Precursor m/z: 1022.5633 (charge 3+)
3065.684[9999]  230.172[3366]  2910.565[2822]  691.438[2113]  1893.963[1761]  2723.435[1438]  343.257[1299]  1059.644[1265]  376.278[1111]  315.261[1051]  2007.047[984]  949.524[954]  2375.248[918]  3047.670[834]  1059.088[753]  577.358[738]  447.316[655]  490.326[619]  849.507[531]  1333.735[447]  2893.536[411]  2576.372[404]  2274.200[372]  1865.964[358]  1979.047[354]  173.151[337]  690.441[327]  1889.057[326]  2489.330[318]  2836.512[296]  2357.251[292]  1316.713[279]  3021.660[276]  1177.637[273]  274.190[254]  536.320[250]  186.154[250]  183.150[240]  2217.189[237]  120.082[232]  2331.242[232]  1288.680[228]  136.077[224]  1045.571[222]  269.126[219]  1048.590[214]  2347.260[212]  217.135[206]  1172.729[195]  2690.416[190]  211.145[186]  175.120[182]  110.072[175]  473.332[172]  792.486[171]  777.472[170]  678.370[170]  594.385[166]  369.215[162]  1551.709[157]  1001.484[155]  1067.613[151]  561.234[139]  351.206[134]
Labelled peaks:
m/z 376.278: y1 +K(tmt)
m/z 447.316: y2 +A
m/z 594.385: y3 +F
m/z 691.438: y4 +P
m/z 792.486: y5 +T
m/z 849.507: y6 +G
m/z 1059.644: y8 +PL
m/z 1172.729: y9 +I
m/z 1889.057: y15
m/z 1059.088: y17++ +VE
m/z 2489.330: y21
m/z 2576.372: y22 +S
m/z 1288.680: y22++
m/z 2723.435: y23 +F
m/z 343.257: b1 +(tmt)-I
m/z 490.326: b2 +F
m/z 577.358: b3 +S
m/z 690.441: b4 +I
m/z 777.472: b5 +S
m/z 949.524: b7 +GD
m/z 1048.590: b8 +V
m/z 1177.637: b9 +E
m/z 1333.735: b10 +R
m/z 1893.963: b15
m/z 2007.047: b16 +I
m/z 2217.189: b18 +PL
m/z 2274.200: b19 +G
m/z 2375.248: b20 +T
m/z 2690.416: b23 +PFA
m/z 1316.713: b10-NH3
m/z 2357.251: b20-H2O
m/z 315.261: a1
m/z 1865.964: a15
m/z 1979.047: a16
m/z 2347.260: a20
m/z 3065.684: precursor
m/z 183.150: IP-CO internal
m/z 211.145: IP internal
m/z 269.126: PGN internal
m/z 369.215: PLGT internal
m/z 561.234: PGNYE internal
m/z 120.082: immonium F
m/z 136.077: immonium Y
m/z 230.172: whole tag
Peptide: (tmt)-IFSISGDVERPGNYEIPLGTPFAK(tmt) - very strong, 99%
Modified residues: a TMT 6/10/11-plex tag on the N-terminus and a TMT 6/10/11-plex tag on K24
Calculated mass: 3064.6639 Da
Error: +1.4 ppm
Bonds covered: 17 of 23
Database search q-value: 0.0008
Protein match: NADH-quinone oxidoreductase subunit F (nuoF, Q0KCS5)
Location: 247-270
Species: Cupriavidus necator
Order not shown by the fragments: G6-D7, P11-E15, P17-L18

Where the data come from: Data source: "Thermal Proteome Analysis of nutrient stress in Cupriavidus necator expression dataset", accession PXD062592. Source species: Cupriavidus necator H16. Recorded for this sample: strain: H16; material: cells. Proteins were cut into peptides with trypsin. The data come from Q Exactive. Charge deconvolution was applied to those fragments whose charge was readable.